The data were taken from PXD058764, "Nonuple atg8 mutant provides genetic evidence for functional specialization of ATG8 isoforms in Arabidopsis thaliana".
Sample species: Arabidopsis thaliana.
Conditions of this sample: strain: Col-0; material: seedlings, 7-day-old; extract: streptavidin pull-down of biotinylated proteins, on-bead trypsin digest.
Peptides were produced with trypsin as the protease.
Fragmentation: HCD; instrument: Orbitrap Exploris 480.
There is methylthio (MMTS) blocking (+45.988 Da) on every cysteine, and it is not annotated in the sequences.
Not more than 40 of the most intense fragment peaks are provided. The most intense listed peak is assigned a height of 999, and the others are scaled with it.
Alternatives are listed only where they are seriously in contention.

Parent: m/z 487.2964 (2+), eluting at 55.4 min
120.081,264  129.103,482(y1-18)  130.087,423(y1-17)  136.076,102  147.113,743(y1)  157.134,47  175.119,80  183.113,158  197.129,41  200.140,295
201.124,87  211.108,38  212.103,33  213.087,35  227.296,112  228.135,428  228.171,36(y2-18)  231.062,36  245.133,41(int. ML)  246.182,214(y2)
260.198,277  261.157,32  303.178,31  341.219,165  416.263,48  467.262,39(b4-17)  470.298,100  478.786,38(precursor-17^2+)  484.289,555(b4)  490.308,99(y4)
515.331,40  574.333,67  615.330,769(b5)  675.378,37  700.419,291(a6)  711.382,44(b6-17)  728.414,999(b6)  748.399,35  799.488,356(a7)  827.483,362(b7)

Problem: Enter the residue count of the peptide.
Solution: The peptide has 8 residues.

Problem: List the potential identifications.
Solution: RVIDMLVK
Probability correct: 98%

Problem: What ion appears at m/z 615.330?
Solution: mz=615.330; ion=b5; description=the first 5 residues (RVIDM), charge 1+